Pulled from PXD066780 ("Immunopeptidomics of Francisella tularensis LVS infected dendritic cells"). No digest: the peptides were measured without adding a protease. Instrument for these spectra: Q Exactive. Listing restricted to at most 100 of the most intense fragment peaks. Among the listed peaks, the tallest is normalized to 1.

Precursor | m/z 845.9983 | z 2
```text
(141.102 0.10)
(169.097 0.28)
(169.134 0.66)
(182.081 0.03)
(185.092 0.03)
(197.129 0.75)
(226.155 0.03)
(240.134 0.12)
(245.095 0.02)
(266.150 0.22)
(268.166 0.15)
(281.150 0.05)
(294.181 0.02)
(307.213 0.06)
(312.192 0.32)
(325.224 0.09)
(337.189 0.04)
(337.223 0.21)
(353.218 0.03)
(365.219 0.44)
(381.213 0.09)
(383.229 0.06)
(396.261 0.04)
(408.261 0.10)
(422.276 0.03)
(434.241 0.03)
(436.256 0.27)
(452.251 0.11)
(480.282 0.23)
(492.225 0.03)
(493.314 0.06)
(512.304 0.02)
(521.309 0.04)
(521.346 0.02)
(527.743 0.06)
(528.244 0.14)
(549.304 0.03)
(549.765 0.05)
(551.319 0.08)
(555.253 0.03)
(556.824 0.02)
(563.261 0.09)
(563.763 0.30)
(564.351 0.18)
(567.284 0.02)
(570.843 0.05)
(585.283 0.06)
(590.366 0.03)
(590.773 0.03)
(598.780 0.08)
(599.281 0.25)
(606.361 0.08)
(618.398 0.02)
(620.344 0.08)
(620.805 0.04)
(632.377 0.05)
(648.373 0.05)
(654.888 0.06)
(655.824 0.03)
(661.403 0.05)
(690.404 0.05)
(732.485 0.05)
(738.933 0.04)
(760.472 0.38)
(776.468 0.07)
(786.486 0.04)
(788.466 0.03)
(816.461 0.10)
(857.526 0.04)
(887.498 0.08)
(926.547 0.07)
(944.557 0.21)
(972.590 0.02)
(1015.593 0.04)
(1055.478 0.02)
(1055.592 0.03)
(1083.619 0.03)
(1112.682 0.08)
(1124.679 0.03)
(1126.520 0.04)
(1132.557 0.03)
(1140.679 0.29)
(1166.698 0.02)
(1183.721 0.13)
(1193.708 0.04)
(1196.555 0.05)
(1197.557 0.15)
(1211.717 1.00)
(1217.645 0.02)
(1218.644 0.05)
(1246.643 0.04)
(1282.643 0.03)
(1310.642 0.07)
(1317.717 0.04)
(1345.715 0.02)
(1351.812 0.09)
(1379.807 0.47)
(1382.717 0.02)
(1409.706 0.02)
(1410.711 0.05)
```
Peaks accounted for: y3 +PVP 312.192, y4 +A 383.229, y5 +P 480.282, y6 +A 551.319, b2 +KP 226.155, b3 +V 325.224, b4 +P 422.276, b5 +A 493.314, b6 +A 564.351, b7 +P 661.403, b8 +V 760.472, b9 +P 857.526, b10 +S 944.557, b11++ +P 521.309, b12 +V 1140.679, b12++ 570.843, b13 +A 1211.717, b13++ 606.361, b14++ +P 654.888, b15 +A 1379.807, b15++ 690.404, b16++ +P 738.933, b17++ +V 788.466, y2-H2O 197.129, y3-H2O 294.181, y4-H2O 365.219, y9-H2O 816.461, b3-H2O 307.213, b10-H2O 926.547, b11-H2O++ 512.304, b13-H2O 1193.708, a12 1112.682, a13 1183.721, a15 1351.812, internal PAA 240.134, internal PAP 266.150, internal VPA 268.166, internal PAAP 337.189, internal PVPS 381.213, internal PVPAA 436.256, internal PSPVA 452.251, internal PSPVAP 549.304
Best match: KPVPAAPVPSPVAPAPVP
Match probability: 0.99
Calculated monoisotopic mass: 1689.9818 Da
Error: +0.2 ppm
Intensity explained: 62%
Backbone bonds with an ion: 16 of 17
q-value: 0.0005
Source protein: Jupiter microtubule associated homolog 1 (Jpt1, P97825)
Protein's organism: Mus musculus